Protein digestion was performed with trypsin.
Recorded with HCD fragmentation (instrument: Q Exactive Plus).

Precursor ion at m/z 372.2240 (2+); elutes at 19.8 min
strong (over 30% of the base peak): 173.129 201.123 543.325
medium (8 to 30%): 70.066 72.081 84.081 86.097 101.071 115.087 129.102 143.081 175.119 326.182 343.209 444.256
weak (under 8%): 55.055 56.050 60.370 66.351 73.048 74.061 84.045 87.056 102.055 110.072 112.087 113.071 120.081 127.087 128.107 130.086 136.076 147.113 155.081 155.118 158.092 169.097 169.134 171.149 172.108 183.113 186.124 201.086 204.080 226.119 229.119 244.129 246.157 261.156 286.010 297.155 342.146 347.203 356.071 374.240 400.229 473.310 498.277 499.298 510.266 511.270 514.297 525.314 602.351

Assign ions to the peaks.
175.12: y1, 246.16: y2, 343.21: y3, 444.26: y4, 543.33: y5, 201.12: b2, 158.09: y1-17, 326.18: y3-17, 525.31: y5-18, 183.11: b2-18, 74.06: a1, 173.13: a2, 169.10: internal-PA, 70.07: immonium P, 72.08: immonium V, 112.09: immonium R-17

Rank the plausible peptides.
#1 TVVTPAR, 99%

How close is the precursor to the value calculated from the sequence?
Expected m/z 372.2241; deviation -0.4 ppm.

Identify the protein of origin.
Acyl-protein thioesterase 2 (Lypla2, Q9WTL7), residues 193 to 199.